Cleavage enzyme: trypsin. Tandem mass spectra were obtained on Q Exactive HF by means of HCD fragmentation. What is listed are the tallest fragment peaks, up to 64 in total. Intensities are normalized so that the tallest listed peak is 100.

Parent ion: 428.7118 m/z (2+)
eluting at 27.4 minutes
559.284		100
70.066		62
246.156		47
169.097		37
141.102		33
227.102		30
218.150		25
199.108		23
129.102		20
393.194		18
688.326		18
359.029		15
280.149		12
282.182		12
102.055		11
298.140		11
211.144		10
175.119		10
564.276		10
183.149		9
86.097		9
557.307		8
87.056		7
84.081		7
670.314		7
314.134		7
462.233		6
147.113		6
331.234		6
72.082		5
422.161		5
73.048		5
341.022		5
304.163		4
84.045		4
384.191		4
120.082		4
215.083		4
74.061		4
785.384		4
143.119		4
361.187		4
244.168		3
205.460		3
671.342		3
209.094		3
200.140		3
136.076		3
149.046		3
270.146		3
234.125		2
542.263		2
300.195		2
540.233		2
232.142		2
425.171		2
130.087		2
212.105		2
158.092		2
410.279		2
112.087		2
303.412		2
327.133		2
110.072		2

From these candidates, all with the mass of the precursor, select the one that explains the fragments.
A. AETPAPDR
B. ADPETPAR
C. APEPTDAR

C fits best. Matched b and y ions: 3 for A, 4 for B and 11 for C.

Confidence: 99%
Peak identities:
70.066: imm(P)
74.061: imm(T)
84.045: imm(E-H2O)
102.055: imm(E)
112.087: imm(R-NH3)
141.102: a2
158.092: y1-NH3
169.097: b2
175.119: y1
199.108: internal PT
209.094: internal PE-H2O
227.102: internal PE
246.156: y2
270.146: a3
280.149: y5(2+)
298.140: b3
314.134: internal PTD
361.187: y3
384.191: y7-H2O(2+)
393.194: y7(2+)
462.233: y4
540.233: internal PEPTD
542.263: y5-NH3
559.284: y5
670.314: y6-H2O
688.326: y6
785.384: y7